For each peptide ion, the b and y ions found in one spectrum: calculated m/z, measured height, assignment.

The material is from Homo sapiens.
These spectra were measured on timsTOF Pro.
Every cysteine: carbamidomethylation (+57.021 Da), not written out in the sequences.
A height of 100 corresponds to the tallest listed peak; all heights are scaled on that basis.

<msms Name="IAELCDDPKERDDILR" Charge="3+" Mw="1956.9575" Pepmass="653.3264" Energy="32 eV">
<MZ>314.171 401.287 516.314 571.320 628.833 631.341 686.347 702.313 766.362 787.442 822.904 887.425 922.944</MZ>
<height>42 35 36 47 41 41 40 31 87 44 46 100 69</height>
<annotation>"b3" "y3" "y4" "y9 2+" "y10 2+" "y5" "y11 2+" "b6" "y12 2+" "y6" "y13 2+" "y14 2+" "y15 2+"</annotation>
</msms>

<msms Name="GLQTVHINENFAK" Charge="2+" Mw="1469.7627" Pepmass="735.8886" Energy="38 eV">
<MZ>299.171 365.218 400.219 479.261 499.287 608.304 636.346 722.347 835.431 972.490 1106.559 1172.606 1253.627</MZ>
<height>51 54 41 58 33 39 39 46 100 35 12 35 5</height>
<annotation>"b3" "y3" "b4" "y4" "b5" "y5" "b6" "y6" "y7" "y8" "b10" "y10" "b11"</annotation>
</msms>

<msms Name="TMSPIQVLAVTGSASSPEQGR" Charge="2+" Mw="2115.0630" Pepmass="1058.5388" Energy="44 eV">
<MZ>658.323 757.391 760.358 831.396 941.512 1076.497 1175.565 1246.602</MZ>
<height>68 91 73 81 100 38 38 81</height>
<annotation>"b6" "b7" "y7" "y8" "b9" "y11" "y12" "y13"</annotation>
</msms>

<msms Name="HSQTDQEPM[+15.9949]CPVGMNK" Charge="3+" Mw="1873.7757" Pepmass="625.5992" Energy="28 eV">
<MZ>449.218 454.204 462.196 525.232 535.714 548.286 569.231 645.339 664.256 697.290 713.790 805.370 826.333 1049.458 1230.451</MZ>
<height>76 72 77 96 90 68 50 60 82 73 100 61 55 56 37</height>
<annotation>"y4" "b4" "b8 2+" "y9 2+" "b9 2+" "y5" "b5" "y6" "b11 2+" "b6" "b12 2+" "y7" "b7" "y9" "b10"</annotation>
</msms>

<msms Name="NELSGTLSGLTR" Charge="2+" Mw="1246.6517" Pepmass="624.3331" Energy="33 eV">
<MZ>501.230 533.304 646.388 804.457 891.489 1004.573</MZ>
<height>39 91 100 67 88 72</height>
<annotation>"b5" "y5" "y6" "y8" "y9" "y10"</annotation>
</msms>